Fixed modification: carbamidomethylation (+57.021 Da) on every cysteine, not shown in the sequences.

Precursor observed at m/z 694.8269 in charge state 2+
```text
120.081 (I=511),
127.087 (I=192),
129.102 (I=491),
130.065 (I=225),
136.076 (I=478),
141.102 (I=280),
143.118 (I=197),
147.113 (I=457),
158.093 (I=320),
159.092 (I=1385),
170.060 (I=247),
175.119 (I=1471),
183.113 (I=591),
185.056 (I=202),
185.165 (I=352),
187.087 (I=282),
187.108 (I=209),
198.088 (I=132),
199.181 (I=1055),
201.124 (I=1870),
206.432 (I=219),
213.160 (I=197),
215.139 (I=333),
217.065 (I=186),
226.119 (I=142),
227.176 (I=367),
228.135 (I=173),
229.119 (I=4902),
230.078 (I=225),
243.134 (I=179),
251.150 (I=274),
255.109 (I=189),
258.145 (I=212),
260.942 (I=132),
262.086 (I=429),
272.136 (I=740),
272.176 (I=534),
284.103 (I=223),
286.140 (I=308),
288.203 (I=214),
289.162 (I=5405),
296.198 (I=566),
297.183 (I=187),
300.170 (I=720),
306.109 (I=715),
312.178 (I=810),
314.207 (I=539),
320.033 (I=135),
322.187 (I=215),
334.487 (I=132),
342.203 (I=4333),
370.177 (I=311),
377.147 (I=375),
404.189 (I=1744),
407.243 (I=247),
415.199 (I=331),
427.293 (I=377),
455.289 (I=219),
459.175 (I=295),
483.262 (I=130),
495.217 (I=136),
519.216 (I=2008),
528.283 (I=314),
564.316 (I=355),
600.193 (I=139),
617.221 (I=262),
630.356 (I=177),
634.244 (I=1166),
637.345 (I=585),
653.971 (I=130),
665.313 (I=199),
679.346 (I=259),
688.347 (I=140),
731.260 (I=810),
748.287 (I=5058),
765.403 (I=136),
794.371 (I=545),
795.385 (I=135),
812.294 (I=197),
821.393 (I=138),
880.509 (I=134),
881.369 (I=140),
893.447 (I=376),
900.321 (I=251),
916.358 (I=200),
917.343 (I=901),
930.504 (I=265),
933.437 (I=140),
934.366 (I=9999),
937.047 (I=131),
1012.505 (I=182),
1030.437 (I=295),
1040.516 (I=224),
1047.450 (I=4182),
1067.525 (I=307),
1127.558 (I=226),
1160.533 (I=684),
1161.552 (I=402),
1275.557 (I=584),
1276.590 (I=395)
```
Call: LDILWNDDDNR
How sure: 99%
Also possible: none found
Modifications: none
Elemental formula: C59H89N17O22
Monoisotopic mass: 1387.6368 Da
Precursor error: +1.8 ppm
Cleavages seen: 10 of 10
Protein's organism: Homo sapiens
Stretches of unproven order: none
Fragment assignments:
m/z 175.119: y1
m/z 289.162: y2
m/z 404.189: y3
m/z 519.216: y4
m/z 634.244: y5
m/z 748.287: y6
m/z 934.366: y7
m/z 1047.450: y8
m/z 1160.533: y9
m/z 1275.557: y10
m/z 229.119: b2
m/z 342.203: b3
m/z 455.289: b4
m/z 158.093: y1-NH3
m/z 272.136: y2-NH3
m/z 617.221: y5-NH3
m/z 731.260: y6-NH3
m/z 916.358: y7-H2O
m/z 917.343: y7-NH3
m/z 459.175: y7-NH3(2+)
m/z 201.124: a2
m/z 314.207: a3
m/z 427.293: a4
m/z 199.181: internal IL-CO
m/z 227.176: internal IL
m/z 230.078: internal ND
m/z 272.176: internal LW-CO
m/z 300.170: internal LW
m/z 528.283: internal DILW
m/z 159.092: W immonium

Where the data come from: In terms of species, the sample is from Homo sapiens. Sample conditions: clinical group: histologically normal; time: adult; material: monocytes; extract: basic reversed-phase peptide fractionation; method: basic reversed-phase fractionation, LTQ Orbitrap Elite; fraction: 08. Peptides were produced with trypsin as the protease. Precursor fragmentation: HCD.